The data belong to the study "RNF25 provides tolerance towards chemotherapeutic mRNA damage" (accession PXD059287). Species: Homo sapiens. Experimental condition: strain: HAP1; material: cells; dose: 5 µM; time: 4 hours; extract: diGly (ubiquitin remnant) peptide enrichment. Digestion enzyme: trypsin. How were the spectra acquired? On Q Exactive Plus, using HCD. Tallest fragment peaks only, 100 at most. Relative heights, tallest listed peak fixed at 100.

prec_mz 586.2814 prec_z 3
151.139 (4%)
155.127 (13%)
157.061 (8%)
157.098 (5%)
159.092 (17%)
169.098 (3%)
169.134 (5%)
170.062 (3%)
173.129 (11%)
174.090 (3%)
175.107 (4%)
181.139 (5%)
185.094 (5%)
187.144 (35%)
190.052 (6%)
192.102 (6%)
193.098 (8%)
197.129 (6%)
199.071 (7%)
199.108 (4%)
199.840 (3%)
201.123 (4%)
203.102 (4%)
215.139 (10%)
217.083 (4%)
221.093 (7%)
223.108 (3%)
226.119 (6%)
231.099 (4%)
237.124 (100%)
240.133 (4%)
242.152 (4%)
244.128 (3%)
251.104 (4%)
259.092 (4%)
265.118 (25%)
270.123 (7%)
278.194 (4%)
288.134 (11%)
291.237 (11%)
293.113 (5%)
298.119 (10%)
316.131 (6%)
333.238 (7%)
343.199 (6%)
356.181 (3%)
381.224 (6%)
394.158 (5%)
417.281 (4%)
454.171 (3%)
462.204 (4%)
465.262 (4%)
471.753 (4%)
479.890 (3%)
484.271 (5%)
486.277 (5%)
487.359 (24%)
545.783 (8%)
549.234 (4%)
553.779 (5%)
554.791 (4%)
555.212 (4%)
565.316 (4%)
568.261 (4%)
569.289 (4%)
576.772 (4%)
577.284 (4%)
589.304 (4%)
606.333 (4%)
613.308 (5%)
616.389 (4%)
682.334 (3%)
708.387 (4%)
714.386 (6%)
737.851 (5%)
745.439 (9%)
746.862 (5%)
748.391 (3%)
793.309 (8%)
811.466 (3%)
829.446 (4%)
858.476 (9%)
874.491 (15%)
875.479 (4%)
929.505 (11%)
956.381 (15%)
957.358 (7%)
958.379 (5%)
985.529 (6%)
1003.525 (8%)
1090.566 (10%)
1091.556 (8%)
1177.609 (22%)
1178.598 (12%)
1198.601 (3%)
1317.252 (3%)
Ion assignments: 155.127: y1 +K[Label:13C(6)15N(2)], 291.237: y2 +K[Label:13C(6)15N(2)], 487.359: y4 +PV, 616.389: y5 +E, 745.439: y6 +E, 874.491: y7 +E, 1003.525: y8 +E, 1090.566: y9 +S, 545.783: y9^2, 1177.609: y10 +S, 589.304: y10^2, 682.334: y11^2 +W, 746.862: y12^2 +E, 265.118: b2 +TY, 394.158: b3 +E, 187.144: y3-17^2, 985.529: y8-18, 737.851: y12-18^2, 237.124: a2, 169.134: PV-28 internal, 197.129: PV internal, 199.071: SE-18 internal, 217.083: SE internal, 231.099: EE-28 internal, 259.092: EE internal, 288.134: EW-28 internal, 293.113: YE internal, 298.119: EW-18 internal, 316.131: EW internal, 333.238: PVK[Label:13C(6)15N(2)] internal, 159.092: immonium W
Hits:
#1 TYEWSSEEEEPVK[Label:13C(6)15N(2)]K[Label:13C(6)15N(2)] [confident, 99%]
Modified residues: a heavy SILAC label on K13 and a heavy SILAC label on K14
Chemical formula: C65[13C]12H113N13[15N]4O29
Calculated monoisotopic mass: 1755.8174 Da
Error: +2.8 ppm
Intensity explained: 54%
Bond coverage: 11 of 13
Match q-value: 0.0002
Species: Homo sapiens
Neutral mass: 1755.822 Da